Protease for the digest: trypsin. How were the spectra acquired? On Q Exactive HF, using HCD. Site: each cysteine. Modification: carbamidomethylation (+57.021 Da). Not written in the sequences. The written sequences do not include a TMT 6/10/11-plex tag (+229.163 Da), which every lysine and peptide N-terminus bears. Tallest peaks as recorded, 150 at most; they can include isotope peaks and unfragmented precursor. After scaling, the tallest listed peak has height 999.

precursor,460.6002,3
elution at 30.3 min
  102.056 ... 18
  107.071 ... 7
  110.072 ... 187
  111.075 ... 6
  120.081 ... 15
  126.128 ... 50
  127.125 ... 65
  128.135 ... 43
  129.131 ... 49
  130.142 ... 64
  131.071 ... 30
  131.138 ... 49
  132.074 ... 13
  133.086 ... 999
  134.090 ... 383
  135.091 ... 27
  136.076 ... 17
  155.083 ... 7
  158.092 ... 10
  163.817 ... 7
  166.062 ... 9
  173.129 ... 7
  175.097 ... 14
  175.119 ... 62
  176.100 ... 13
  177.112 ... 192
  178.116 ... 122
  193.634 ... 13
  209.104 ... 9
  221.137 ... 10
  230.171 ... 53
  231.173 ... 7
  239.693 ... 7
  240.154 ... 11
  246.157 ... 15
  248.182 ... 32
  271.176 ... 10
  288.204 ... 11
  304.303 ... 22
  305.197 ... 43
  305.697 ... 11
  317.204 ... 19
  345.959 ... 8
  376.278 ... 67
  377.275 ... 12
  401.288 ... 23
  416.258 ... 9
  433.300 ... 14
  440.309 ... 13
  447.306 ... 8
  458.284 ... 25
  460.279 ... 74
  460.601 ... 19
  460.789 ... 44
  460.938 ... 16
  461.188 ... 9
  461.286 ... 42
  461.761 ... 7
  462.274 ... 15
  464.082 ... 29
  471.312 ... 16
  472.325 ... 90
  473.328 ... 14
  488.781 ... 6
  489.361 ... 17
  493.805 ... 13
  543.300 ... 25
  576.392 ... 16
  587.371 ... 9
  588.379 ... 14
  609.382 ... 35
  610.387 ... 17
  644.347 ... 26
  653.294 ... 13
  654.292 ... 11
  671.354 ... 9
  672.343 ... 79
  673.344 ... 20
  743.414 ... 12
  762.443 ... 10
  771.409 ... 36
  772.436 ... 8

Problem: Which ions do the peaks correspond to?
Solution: 175.119: y1 +R | 288.204: y2 +L | 401.288: y3 +L | 472.325: y4 +A | 609.382: y5 +H | 305.197: y5(2+) | 317.204: b1 +S | 543.300: b3 +PE | 672.343: b4 +E | 771.409: b5 +V | 158.092: y1-NH3 | 271.176: y2-NH3 | 644.347: a4 | 743.414: a5 | 460.601: precursor(3+) | 102.056: Imm-E | 110.072: Imm-H | 230.171: cleaved tag | 126.128: tag reporter | 127.125: tag reporter | 128.135: tag reporter | 129.131: tag reporter | 130.142: tag reporter | 131.138: tag reporter | 111.075: Imm-H+i | 231.173: cleaved tag+i | 305.697: y5(2+)+i | 460.938: precursor(3+)+i | 473.328: y4+i | 610.387: y5+i | 673.344: b4+i

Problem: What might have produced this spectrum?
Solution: SPEEVHALLR
How sure: firm, 99%

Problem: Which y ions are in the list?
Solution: y1, y2, y3, y4 and y5.

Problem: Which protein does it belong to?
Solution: Dpy-19 like C-mannosyltransferase 3 (Dpy19l3, D4A9G5), residues 620 to 629.